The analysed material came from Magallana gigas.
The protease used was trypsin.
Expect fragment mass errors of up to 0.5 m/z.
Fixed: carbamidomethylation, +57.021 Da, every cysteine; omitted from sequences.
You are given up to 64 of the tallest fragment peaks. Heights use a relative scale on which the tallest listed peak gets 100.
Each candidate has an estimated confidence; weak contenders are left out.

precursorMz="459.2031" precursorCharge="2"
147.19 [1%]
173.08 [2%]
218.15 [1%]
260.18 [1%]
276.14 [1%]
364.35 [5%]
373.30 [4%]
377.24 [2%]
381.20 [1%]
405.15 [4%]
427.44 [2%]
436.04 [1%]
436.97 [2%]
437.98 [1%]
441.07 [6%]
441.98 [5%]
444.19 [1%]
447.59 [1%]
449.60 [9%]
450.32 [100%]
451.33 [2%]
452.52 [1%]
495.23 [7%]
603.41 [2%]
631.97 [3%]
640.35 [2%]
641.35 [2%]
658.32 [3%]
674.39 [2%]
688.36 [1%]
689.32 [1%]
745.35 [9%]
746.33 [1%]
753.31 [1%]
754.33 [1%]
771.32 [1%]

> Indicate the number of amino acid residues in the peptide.
It contains 8 residues.

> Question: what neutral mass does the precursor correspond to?
It comes to 916.392 Da, via (m/z − 1.00728) × 2.

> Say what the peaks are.
  373.30 y6++
  405.15 b4-H2O
  450.32 precursor-H2O++
  495.23 y4
  640.35 y5-H2O
  641.35 y5-NH3
  658.32 y5
  745.35 y6
  746.33 y6 isotope
  771.32 b7

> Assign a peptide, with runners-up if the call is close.
GDSYNYAK
Estimated confidence: 0.99

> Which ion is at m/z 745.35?
The peak at m/z 745.35 is y6: the last 6 residues (SYNYAK), charge 1+.

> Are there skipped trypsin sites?
No missed sites.

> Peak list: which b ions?
b7.